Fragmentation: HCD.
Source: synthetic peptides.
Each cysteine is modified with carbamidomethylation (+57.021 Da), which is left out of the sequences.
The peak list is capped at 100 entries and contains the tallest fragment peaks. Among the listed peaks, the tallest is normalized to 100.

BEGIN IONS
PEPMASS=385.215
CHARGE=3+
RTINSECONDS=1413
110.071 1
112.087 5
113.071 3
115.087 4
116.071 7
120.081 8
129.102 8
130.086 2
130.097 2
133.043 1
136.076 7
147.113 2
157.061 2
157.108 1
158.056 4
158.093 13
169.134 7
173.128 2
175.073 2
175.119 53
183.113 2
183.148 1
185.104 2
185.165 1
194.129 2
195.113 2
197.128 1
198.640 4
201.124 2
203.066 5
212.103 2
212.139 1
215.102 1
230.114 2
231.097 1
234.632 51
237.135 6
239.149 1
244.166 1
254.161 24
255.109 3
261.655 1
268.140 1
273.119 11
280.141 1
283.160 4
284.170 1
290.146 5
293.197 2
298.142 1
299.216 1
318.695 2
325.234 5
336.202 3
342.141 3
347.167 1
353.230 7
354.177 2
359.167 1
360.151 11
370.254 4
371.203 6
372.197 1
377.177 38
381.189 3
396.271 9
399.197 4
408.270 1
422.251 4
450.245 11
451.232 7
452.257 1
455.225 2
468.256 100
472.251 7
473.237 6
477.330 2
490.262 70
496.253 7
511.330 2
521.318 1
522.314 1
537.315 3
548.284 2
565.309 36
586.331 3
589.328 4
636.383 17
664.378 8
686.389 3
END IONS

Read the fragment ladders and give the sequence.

The precursor appears at m/z 385.215 with charge 3+; its neutral mass is 1152.623 Da.

Take water plus a proton (19.018) as the start and read the y series from the C-terminus:
y1 175.119: +156.101 = R
y2 290.146: +115.027 = D
y3 377.177: +87.031 = S
y4 490.262: +113.085 = L/I
y5 589.328: +99.066 = V
y6 686.389: +97.061 = P
From the final y ion to the full peptide (MH+): 467.24 = a gap, left open

b series, read from the N-terminus, beginning at a proton (1.007):
b2 254.161: +253.154 = a gap consistent with P + R
b3 353.230: +99.069 = V
b4 468.256: +115.026 = D
b5 565.309: +97.053 = P
b6 664.378: +99.069 = V

What the steps support is (253.154 Da)VDPVLSDR; they leave the rest open. L = Leu or Ile.

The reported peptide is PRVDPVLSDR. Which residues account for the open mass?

The gap of 253.154 is PR, calculated 253.154.
Calculated mass 1152.625 Da; observed 1152.623 Da.

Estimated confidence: 99%
Fragment ions:
112.087,immonium R-17
157.108,y1-18
158.093,y1-17
169.134,internal PV-28
173.128,internal LS-28
175.073,internal SD-28
175.119,y1
183.113,internal LS-18
197.128,internal PV
201.124,internal LS
203.066,internal SD
215.102,internal VD
234.632,b4(2+)
237.135,b2-17
254.161,b2
273.119,y2-17
283.160,b5(2+)
290.146,y2
325.234,a3
336.202,b3-17
353.230,b3
359.167,y3-18
360.151,y3-17
371.203,internal RVD
377.177,y3
450.245,b4-18
451.232,b4-17
468.256,b4
472.251,y4-18
473.237,y4-17
490.262,y4
537.315,a5
548.284,b5-17
565.309,b5
589.328,y5
636.383,a6
664.378,b6
686.389,y6